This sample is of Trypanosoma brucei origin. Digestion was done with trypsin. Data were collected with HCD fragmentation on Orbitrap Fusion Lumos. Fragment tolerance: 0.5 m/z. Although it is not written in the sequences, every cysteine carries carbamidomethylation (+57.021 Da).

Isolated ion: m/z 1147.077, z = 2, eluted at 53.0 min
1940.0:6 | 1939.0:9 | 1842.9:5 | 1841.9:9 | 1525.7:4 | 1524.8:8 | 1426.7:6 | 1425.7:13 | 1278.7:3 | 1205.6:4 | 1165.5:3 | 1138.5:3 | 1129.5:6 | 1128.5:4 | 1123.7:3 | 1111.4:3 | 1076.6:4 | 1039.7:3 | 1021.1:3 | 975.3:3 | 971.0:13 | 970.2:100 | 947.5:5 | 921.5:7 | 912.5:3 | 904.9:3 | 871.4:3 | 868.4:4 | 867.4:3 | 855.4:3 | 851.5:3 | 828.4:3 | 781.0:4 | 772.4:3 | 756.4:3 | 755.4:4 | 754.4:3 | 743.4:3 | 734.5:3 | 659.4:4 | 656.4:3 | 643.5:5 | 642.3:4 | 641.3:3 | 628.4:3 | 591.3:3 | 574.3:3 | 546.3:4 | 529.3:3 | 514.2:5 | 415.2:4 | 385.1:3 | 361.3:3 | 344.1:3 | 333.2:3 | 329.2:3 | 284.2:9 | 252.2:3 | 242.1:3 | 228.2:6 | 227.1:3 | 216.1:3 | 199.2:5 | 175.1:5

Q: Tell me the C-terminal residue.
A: Arginine, i.e. R.

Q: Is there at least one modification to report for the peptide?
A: Modifications to report: none.

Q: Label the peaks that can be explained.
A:
y1 175.1
a2 199.2
b2 227.1
b3 284.2
y3 361.3
y5-NH3 574.3
y5 591.3
b9-NH3 851.5
b9 868.4
y17^2 921.5
y9 947.5
y18^2 970.2
y10 1076.6
y11 1205.6
y13 1425.7
y13 M+1 1426.7
y14 1524.8
y14 M+1 1525.7
y17 1841.9
y17 M+1 1842.9
y18 1939.0
y18 M+1 1940.0

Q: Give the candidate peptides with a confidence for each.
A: LIGAPPGYVGYEEGGELTESVR
ID confidence: very high

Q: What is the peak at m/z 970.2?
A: The ion observed at m/z 970.2 is y18^2. It represents the last 18 residues (PPGYVGYEEGGELTESVR), charge 2+.

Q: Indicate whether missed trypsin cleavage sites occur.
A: It has none.